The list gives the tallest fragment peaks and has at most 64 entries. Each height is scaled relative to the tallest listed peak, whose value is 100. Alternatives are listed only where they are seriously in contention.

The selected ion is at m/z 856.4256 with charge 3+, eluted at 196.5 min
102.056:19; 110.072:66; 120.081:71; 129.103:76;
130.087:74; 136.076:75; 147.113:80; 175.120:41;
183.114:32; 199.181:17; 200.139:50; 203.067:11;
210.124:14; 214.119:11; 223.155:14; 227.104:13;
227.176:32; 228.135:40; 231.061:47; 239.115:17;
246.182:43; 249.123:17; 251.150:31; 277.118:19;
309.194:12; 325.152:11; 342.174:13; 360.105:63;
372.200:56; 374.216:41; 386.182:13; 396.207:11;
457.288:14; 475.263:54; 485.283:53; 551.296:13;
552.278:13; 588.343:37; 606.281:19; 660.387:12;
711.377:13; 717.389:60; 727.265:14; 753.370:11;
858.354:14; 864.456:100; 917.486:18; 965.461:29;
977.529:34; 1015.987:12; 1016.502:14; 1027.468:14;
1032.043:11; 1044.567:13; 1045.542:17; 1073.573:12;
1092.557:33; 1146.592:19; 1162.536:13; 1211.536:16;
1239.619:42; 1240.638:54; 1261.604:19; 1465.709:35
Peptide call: TNRIPESGGDNSVFDIFELTGAAR picked at isotope +1 [probable, 90%]
Chemical formula: C110H172N32O39; Intensity explained: 36%; Cleavages seen: 13 of 23; Source protein: Thrombospondin-1 (THBS1, P07996); Protein's organism: Homo sapiens
Fragment matches:
102.056:19 immonium E; 110.072:66 ?; 120.081:71 immonium F; 129.103:76 ?;
130.087:74 ?; 136.076:75 ?; 147.113:80 ?; 175.120:41 y1;
183.114:32 ?; 199.181:17 ?; 200.139:50 ?; 203.067:11 ?;
210.124:14 ?; 214.119:11 ?; 223.155:14 ?; 227.104:13 ?;
227.176:32 ?; 228.135:40 ?; 231.061:47 ?; 239.115:17 ?;
246.182:43 ?; 249.123:17 ?; 251.150:31 ?; 277.118:19 ?;
309.194:12 ?; 325.152:11 ?; 342.174:13 ?; 360.105:63 ?;
372.200:56 b3; 374.216:41 y4; 386.182:13 ?; 396.207:11 ?;
457.288:14 a4; 475.263:54 y5; 485.283:53 b4; 551.296:13 ?;
552.278:13 ?; 588.343:37 y6; 606.281:19 ?; 660.387:12 ?;
711.377:13 b6; 717.389:60 y7; 727.265:14 ?; 753.370:11 ?;
858.354:14 ?; 864.456:100 y8; 917.486:18 ?; 965.461:29 ?;
977.529:34 y9; 1015.987:12 ?; 1016.502:14 ?; 1027.468:14 b10;
1032.043:11 ?; 1044.567:13 ?; 1045.542:17 ?; 1073.573:12 ?;
1092.557:33 y10; 1146.592:19 ?; 1162.536:13 ?; 1211.536:16 b12-NH3;
1239.619:42 y11; 1240.638:54 ?; 1261.604:19 ?; 1465.709:35 ?

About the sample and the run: Sample from Homo sapiens. Sample details: strain: HUVEC (primary human umbilical vein endothelial cells); material: endothelial cells; extract: cytoplasmic protein fraction; treatment: untreated control; method: Q Exactive, data-dependent acquisition, label-free. Note that fragmentation was by HCD.